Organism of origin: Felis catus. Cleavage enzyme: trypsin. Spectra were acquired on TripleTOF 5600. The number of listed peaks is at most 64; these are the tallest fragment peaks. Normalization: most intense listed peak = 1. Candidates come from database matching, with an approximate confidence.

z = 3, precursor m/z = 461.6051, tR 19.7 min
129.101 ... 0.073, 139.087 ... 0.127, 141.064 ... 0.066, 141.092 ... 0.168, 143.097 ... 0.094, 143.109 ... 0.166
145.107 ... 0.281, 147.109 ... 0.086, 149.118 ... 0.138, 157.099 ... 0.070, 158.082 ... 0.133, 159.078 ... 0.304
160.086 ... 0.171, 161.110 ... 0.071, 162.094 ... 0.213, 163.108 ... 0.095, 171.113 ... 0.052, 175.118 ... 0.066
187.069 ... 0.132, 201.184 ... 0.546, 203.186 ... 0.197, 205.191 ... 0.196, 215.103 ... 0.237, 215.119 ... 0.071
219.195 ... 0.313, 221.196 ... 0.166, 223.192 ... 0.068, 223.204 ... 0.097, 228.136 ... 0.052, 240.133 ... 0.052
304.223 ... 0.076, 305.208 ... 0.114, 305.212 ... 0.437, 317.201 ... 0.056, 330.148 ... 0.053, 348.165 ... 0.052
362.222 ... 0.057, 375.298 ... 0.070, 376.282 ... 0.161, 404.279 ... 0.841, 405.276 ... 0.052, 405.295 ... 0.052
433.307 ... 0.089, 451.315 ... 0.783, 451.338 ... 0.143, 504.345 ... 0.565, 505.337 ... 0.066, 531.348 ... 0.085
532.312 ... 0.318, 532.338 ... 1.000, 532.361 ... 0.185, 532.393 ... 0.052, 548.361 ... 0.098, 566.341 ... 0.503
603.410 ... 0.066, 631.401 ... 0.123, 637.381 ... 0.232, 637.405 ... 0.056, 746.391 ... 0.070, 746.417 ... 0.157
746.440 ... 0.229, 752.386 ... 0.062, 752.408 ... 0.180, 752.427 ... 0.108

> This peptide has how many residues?
Residues: 8.

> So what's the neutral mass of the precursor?
1381.793 Da [(m/z − 1.00728) × 3].

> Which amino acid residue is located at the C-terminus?
Residue: lysine (K).

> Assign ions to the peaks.
y1 = 451.315 | y2 = 566.341 | y3 = 637.381 | y4 = 752.408 | b1 = 404.279 | b3 = 532.338 | b4 = 631.401 | b5 = 746.440 | a1 = 376.282 | a2 = 433.307 | a3 = 504.345 | a4 = 603.410 | int. DA-28 = 159.078 | int. AV = 171.113 | int. DA = 187.069 | int. VD = 215.103 | intact tag = 305.212

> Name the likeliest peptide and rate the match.
[iTRAQ8plex]-VGAVDADK[iTRAQ8plex]
Confidence: 0.99